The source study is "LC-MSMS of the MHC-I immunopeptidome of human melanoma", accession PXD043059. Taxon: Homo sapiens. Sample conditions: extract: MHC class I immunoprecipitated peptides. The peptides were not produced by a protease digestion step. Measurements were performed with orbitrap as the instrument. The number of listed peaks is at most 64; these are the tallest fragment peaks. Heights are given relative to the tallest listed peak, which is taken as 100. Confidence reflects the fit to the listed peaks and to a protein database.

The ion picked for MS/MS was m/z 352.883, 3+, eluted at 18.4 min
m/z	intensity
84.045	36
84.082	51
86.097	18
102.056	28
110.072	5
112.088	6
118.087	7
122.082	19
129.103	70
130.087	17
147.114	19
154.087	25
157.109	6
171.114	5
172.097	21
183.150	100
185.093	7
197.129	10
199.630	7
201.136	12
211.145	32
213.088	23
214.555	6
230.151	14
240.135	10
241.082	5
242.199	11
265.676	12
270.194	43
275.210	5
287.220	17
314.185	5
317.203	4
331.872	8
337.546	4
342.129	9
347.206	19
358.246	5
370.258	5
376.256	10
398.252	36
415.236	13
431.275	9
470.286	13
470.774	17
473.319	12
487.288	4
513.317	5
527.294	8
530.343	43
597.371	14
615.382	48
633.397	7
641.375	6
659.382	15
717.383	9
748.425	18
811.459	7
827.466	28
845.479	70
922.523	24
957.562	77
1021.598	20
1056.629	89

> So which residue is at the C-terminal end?
Valine, V.

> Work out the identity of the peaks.
84.045: E-H2O immonium
84.082: K-NH3 immonium
86.097: L/I immonium
102.056: E immonium
112.088: R-NH3 immonium
118.087: y1
199.630: b3++
242.199: a2
265.676: y5++
270.194: b2
347.206: p-NH3+++
370.258: a3
398.252: b3
470.286: b8++
473.319: y4
513.317: y5-NH3
527.294: b4
530.343: y5
641.375: y6-H2O
659.382: y6
811.459: b7
922.523: b8-NH3
1056.629: p

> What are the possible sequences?
RLQEGARKV
Match confidence: confident

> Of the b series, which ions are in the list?
b2, b3, b4, b7 and b8.